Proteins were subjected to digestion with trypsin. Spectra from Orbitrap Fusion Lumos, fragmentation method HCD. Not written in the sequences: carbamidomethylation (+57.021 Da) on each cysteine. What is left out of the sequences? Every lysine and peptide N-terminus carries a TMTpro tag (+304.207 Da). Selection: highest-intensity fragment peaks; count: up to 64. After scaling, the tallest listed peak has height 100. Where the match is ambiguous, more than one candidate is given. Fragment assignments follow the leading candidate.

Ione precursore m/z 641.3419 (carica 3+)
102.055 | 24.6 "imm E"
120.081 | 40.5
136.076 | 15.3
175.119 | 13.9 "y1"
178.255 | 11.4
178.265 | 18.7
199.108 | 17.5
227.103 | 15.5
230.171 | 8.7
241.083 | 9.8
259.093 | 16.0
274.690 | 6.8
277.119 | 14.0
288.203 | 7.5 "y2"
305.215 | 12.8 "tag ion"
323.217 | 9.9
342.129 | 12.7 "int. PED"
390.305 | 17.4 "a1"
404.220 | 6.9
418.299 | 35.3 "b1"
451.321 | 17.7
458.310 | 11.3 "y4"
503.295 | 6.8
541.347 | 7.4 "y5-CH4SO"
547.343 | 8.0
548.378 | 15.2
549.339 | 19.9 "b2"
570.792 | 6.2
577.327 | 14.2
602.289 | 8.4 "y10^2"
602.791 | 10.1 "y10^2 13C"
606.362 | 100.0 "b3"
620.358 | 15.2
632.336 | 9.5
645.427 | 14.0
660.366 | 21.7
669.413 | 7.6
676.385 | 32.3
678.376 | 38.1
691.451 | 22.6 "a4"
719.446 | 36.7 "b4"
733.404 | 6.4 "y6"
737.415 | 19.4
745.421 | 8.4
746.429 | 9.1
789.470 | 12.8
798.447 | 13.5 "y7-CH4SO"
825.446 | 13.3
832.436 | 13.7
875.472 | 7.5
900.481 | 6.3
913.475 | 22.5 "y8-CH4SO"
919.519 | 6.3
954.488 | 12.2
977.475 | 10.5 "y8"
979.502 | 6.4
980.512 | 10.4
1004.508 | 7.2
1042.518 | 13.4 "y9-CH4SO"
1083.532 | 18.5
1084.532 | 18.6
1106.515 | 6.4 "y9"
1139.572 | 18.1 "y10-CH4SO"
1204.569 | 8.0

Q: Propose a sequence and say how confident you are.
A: IMGIPEDEQM[+15.9949]GLLR
Posterior probability: 99%
Close rivals: none in contention
Looks chimeric with: ESVPDFPLSPPK/3 at m/z 641.04, with 451.32 = y1 | 548.38 = y2 | 620.36 = b3 | 645.43 = y3 | 832.44 = b5 | 979.50 = b6